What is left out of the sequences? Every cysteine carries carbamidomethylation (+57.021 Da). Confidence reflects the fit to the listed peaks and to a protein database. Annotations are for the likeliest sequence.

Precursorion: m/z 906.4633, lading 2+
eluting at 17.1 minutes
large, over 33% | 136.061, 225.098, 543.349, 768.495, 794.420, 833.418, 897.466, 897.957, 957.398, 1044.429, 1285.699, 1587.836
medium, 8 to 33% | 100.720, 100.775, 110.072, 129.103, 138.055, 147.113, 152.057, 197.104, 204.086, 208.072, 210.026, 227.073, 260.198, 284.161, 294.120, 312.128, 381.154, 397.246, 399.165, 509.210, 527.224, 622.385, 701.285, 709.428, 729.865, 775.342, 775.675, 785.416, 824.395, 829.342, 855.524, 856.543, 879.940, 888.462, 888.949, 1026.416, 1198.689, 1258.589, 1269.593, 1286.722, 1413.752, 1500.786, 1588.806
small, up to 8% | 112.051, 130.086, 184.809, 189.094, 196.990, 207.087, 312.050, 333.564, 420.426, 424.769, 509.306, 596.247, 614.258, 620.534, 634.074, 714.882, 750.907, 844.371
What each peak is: {"immonium H": 110.07, "y(1)-H2O": 129.10, "y(1)-NH3": 130.09, "y(1)": 147.11, "a(2)": 197.10, "b(2)-H2O": 207.09, "b(2)": 225.10, "y(2)": 260.20, "internal PSV": 284.16, "b(3)-H2O": 294.12, "b(3)": 312.13, "b(4)-H2O": 381.15, "internal PSVI": 397.25, "b(4)": 399.17, "b(5)-H2O": 509.21, "internal PKPSV": 509.31, "b(5)": 527.22, "y(5)": 543.35, "b(6)-H2O": 596.25, "b(6)": 614.26, "b(7)": 701.29, "y(14)^2": 750.91, "y(7)": 768.50, "y(15)-H2O^2": 785.42, "y(15)^2": 794.42, "b(16)-H2O^2": 824.40, "b(8)": 829.34, "b(16)^2": 833.42, "y(8)": 855.52, "parent-H2O^2": 897.47, "parent-NH3^2": 897.96, "b(9)": 957.40, "b(10)-H2O": 1026.42, "b(10)": 1044.43, "y(11)": 1198.69, "b(12)": 1269.59, "y(12)": 1285.70, "y(13)": 1413.75, "y(14)": 1500.79, "y(15)": 1587.84}
Interpretation: SHSSQSSQQSPKPSVIK (prob. 99%)
Elemental formula: C75H126N24O28
Monoisotopic mass: 1810.9173 Da
Mass error: -2.9 ppm
Intensity explained: 70%
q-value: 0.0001
Species: Homo sapiens
Neutral mass: 1810.912 Da
Residues the ladder does not order: S1-H2, P11-K12, P13-V15

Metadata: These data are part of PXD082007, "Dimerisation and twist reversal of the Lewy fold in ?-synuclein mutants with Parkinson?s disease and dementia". Sample organism: Homo sapiens. Experimental condition: material: brain; extract: sarkosyl-insoluble fraction; method: label-free LC-MS/MS, Q Exactive Plus. The protease used was trypsin. Fragmentation was carried out by HCD.